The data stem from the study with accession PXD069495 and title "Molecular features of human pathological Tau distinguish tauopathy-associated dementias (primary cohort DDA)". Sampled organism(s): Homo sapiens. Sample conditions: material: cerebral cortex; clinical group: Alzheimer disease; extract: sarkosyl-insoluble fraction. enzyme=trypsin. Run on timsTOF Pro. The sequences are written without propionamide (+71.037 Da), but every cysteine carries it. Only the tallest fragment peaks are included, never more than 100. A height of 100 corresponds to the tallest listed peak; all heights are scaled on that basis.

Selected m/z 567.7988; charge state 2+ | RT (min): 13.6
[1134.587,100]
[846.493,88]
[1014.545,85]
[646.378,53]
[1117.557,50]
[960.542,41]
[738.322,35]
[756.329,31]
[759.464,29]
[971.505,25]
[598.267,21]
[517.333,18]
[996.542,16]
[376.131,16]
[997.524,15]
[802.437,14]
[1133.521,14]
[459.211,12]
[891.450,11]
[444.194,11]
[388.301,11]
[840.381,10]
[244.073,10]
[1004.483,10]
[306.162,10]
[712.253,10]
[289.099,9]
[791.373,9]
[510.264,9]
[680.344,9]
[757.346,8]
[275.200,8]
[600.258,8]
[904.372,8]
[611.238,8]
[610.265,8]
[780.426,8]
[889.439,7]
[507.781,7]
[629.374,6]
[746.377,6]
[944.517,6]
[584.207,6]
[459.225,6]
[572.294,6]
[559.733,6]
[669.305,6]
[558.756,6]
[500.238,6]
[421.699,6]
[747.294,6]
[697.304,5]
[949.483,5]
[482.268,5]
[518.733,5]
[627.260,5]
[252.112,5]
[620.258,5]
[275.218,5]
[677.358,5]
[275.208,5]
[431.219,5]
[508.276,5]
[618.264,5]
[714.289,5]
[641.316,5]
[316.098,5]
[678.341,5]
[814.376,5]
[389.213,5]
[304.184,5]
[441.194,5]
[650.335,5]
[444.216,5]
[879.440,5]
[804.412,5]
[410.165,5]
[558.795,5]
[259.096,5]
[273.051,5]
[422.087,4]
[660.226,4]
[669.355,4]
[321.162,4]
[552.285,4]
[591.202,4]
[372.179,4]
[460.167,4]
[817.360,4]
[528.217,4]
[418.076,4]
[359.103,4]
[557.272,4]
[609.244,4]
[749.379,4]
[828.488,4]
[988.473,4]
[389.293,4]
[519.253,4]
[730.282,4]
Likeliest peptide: NCSIEEIKK
Reliability: high
Other contenders: none
Modifications: only the fixed ones | Chemical formula: C47H83N13O17S | Calculated monoisotopic mass: 1133.5751 Da | Matched intensity: 32% | Bond coverage: 7 of 8 | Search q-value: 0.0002 | Measured neutral mass: 1133.583 Da | Residues whose order the peaks leave open: N1-C2
Matched peaks:
* 1134.59 = precursor
* 846.49 = y7
* 646.38 = y5
* 759.46 = y6
* 517.33 = y4
* 376.13 = b3
* 459.21 = int(SIEE)
* 289.10 = b2
* 747.29 = b6
* 275.21 = y2
* 618.26 = b5
* 558.80 = precursor-H2O^2
* 372.18 = int(IEE)
* 359.10 = b3-NH3
* 828.49 = y7-H2O
* 988.47 = b8
* 730.28 = b6-NH3